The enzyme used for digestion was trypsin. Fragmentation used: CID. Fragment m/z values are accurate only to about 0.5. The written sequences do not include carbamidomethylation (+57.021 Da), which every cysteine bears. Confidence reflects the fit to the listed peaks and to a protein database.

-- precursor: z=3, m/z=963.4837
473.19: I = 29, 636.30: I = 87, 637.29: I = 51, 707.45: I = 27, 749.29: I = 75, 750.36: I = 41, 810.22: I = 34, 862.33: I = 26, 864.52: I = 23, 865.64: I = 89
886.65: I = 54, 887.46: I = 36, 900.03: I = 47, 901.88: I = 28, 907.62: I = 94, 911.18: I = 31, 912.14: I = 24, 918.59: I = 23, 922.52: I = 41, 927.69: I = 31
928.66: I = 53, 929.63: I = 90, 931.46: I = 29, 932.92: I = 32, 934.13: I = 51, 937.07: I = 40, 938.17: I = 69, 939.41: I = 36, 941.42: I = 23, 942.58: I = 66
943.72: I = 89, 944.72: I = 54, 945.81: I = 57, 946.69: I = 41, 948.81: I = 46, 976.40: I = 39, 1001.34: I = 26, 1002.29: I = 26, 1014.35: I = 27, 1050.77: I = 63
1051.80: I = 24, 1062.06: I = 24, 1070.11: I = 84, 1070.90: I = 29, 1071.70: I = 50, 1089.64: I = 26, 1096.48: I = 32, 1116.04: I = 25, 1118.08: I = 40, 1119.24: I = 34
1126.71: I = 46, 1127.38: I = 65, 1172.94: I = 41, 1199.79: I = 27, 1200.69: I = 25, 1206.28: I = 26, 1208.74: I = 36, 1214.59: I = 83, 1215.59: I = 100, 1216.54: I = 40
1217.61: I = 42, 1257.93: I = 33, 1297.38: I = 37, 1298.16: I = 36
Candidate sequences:
1. FFYSDQNVDSRDPVQLNLLYVQAR at M+1 | 90%
Modifications: none
Share of listed intensity explained: 31%
Cleavages seen: 14 of 23
Precursor neutral mass: 2887.429 Da (M+1 peak)
Peak annotations: 473.19 (y4), 636.30 (y5), 707.45 (y12^2+), 749.29 (y6), 750.36 (y6 M+1), 862.33 (y7), 886.65 (y15^2+), 900.03 (b15^2+), 976.40 (y8), 1001.34 (b8), 1050.77 (y18^2+), 1070.11 (b18^2+), 1089.64 (y9), 1126.71 (b19^2+), 1215.59 (y21^2+), 1217.61 (y10), 1257.93 (b21^2+), 1297.38 (y22^2+)